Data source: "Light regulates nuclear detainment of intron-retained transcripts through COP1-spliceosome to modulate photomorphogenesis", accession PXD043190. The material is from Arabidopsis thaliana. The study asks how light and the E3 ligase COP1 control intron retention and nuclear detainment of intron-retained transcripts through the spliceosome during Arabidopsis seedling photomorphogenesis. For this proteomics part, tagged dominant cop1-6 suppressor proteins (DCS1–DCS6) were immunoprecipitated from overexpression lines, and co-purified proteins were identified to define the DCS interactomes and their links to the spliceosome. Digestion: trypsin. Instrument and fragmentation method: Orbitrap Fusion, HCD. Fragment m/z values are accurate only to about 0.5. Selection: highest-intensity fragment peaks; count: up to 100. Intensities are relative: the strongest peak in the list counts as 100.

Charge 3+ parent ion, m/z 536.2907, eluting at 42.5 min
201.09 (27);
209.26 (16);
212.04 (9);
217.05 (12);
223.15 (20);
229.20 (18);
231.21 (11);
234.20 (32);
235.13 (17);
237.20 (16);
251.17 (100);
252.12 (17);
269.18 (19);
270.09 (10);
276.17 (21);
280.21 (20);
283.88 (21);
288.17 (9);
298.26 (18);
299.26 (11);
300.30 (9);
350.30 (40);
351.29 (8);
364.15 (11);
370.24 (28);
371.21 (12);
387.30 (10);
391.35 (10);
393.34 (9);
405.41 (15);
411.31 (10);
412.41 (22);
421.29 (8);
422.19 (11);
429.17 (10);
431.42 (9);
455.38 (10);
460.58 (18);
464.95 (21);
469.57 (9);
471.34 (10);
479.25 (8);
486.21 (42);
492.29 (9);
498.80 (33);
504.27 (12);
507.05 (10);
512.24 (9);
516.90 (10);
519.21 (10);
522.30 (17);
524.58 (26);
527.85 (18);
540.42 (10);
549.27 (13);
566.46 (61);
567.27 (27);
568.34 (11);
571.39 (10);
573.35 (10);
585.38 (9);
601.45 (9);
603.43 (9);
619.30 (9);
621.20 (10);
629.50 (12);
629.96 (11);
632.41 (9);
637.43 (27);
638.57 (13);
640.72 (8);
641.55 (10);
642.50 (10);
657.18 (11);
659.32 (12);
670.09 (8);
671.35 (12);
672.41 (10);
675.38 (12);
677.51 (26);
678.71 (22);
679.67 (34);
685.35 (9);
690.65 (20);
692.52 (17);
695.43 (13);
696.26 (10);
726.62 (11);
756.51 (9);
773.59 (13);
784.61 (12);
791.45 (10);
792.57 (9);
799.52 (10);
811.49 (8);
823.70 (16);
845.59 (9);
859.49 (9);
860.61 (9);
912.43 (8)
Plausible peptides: {"IHVATDFKEPVTLH": "99%"}
Modified residues: none
Theoretical neutral mass: 1605.8515 Da
Mass error: -0.8 ppm
Cleavages seen: 12 of 13
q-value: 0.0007
Order taken from the database: P10-V11
Ions assigned:
251.17: b2
566.46: y5
486.21: y8^2
350.30: b3
498.80: y13^3
370.24: y3
637.43: b6
567.27: y5 13C
412.41: y7^2
223.15: a2
269.18: y2
522.30: b5
695.43: y6
638.57: b6 13C
629.50: y11^2
726.62: b13^2
351.29: b3 13C
670.09: b12^2 or y12-H2O^2
421.29: b4